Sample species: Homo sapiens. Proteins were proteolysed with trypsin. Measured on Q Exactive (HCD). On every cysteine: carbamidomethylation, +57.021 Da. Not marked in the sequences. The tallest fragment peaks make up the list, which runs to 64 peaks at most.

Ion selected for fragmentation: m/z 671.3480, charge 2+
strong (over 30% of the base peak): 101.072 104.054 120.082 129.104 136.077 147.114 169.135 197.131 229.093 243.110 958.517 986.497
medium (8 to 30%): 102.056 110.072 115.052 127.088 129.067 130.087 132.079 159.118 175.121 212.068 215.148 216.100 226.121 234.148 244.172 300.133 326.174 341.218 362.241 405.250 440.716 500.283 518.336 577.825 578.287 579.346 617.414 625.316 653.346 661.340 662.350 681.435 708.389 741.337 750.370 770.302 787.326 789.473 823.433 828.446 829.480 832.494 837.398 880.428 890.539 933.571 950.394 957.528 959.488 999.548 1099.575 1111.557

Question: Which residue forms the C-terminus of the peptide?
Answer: K, that is, lysine.

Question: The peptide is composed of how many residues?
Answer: The peptide is 12 residues long.

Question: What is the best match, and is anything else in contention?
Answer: GGQIYDEGYLVK [99%]

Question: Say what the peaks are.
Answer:
101.07 → immonium Q
102.06 → immonium E
115.05 → b2
129.10 → y1-H2O
130.09 → y1-NH3
136.08 → immonium Y
147.11 → y1
243.11 → b3
579.35 → y5
662.35 → p-H2O^2+
708.39 → y6
823.43 → y7
986.50 → y8
1099.58 → y9